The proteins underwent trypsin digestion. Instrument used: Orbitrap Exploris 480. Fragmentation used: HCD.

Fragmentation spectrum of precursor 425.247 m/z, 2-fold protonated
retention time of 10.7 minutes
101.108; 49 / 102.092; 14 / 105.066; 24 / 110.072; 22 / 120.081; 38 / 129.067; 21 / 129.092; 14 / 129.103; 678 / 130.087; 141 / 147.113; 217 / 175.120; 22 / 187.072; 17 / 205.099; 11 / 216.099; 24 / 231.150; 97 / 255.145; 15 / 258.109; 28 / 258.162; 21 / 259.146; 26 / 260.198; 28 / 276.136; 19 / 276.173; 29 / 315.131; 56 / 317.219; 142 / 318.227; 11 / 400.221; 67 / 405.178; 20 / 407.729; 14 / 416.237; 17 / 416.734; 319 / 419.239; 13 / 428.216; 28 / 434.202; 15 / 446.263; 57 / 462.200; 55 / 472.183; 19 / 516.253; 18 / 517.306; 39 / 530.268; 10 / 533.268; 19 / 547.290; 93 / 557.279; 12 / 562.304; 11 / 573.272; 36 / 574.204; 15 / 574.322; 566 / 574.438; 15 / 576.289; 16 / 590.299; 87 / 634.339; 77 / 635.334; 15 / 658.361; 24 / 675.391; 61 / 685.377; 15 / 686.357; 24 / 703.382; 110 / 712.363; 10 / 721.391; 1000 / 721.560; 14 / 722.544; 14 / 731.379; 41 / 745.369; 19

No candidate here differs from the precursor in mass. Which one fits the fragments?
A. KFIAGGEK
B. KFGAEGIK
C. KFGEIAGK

B fits best.

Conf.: secure, 99%
Fragment matches:
y1+	147.113
y2+	260.198
y3+	317.219
y4+	446.263
y5+	517.306
y6+	574.322
y7+	721.391
b2+	276.173
b6+	590.299
b7+	703.382
y1-H2O+	129.103
y1-NH3+	130.087
b2-H2O+	258.162
b2-NH3+	259.146
b5-NH3+	516.253
b6-NH3+	573.272
b7-H2O+	685.377
b7-NH3+	686.357
a1+	101.108
a6+	562.304
a7+	675.391
precursor-H2O++	416.237
precursor-NH3++	416.734
internal-GA	129.067
internal-EG	187.072
internal-FG	205.099
internal-GAE	258.109
internal-FGA	276.136
internal-GAEG	315.131
internal-FGAE	405.178
imm F	120.081